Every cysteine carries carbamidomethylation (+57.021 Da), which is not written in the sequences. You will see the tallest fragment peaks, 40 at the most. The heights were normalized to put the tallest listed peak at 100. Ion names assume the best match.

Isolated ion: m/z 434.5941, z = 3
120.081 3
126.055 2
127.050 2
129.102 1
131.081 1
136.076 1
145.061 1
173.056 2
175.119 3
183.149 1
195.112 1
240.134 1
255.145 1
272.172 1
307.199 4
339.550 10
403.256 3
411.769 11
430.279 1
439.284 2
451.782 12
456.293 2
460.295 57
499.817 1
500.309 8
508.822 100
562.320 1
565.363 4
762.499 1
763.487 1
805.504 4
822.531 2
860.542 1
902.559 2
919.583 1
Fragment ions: 145.06 (a2), 173.06 (b2), 175.12 (y1), 195.11 (int(PP)), 255.15 (y2-NH3), 272.17 (y2), 339.55 (y9+++), 403.26 (y7-NH3++), 411.77 (y7++), 451.78 (y8-NH3++), 456.29 (y4), 460.30 (y8++), 500.31 (y9-NH3++), 508.82 (y9++), 565.36 (y10++), 805.50 (y7-NH3), 822.53 (y7), 902.56 (y8-NH3), 919.58 (y8)
What it could be:
- GDIPPPLRALPR	99%
PTMs: none
Elemental formula: C59H100N18O15
Theoretical neutral mass: 1300.7616 Da
Precursor mass error: -0.8 ppm
Explained intensity: 90%
Cleavages seen: 7 of 11
Residues the ladder does not order: G1-D2, P6-R8, A9-L10

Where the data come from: Conditions of this sample: run type: standard. Which fragmentation method? HCD. Source: synthetic peptides.